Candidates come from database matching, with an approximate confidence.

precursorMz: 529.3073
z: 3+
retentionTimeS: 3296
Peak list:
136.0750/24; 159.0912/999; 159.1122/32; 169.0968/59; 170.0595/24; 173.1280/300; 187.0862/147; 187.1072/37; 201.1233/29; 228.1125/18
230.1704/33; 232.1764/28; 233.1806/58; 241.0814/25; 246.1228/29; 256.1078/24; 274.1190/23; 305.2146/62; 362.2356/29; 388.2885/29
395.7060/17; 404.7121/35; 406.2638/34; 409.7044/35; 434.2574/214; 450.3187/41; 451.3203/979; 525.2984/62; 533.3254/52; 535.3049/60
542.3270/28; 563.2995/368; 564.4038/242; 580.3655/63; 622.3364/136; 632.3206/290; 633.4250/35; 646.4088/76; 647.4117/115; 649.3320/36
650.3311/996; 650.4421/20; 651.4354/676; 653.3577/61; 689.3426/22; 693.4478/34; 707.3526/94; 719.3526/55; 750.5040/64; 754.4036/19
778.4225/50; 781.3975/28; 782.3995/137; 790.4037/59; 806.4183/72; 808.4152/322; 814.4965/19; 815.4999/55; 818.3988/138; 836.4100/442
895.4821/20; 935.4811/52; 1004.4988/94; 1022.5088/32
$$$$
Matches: {"(+304.21)-EESWVSIK(+304.21)": "almost certain, 99%"}
PTMs: a TMTpro tag on the N-terminus and a TMTpro tag on K8 | Molecular formula: C60[13C]14H118N12[15N]4O21 | Calculated mass: 1584.9009 Da | Bond coverage: 7 of 7 | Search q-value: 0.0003 | Species: Homo sapiens | Residues whose order the peaks leave open: none
Marked peaks: W immonium at 159.0912, int VS-CO at 159.1122, int VS-H2O at 169.0968, int SI-CO at 173.1280, int VS at 187.1072, int SI at 201.1233, int SW-CO at 246.1228, int SW-H2O at 256.1078, int SW at 274.1190, intact tag at 305.2146, a1 at 406.2638, b1 at 434.2574, y1 at 451.3203, a2 at 535.3049, b2 at 563.2995, y2 at 564.4038, a3 at 622.3364, b3-H2O at 632.3206, y3-H2O at 633.4250, b3 at 650.3311, y3 at 651.4354, y4 at 750.5040, a4 at 808.4152, b4-H2O at 818.3988, b4 at 836.4100, b5 at 935.4811, b6-H2O at 1004.4988, b6 at 1022.5088

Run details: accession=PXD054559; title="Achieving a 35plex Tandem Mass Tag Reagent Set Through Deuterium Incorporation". Organism(s): Homo sapiens. Experimental condition: material: cells. Proteolytic enzyme: trypsin. MS/MS fragmentation: HCD.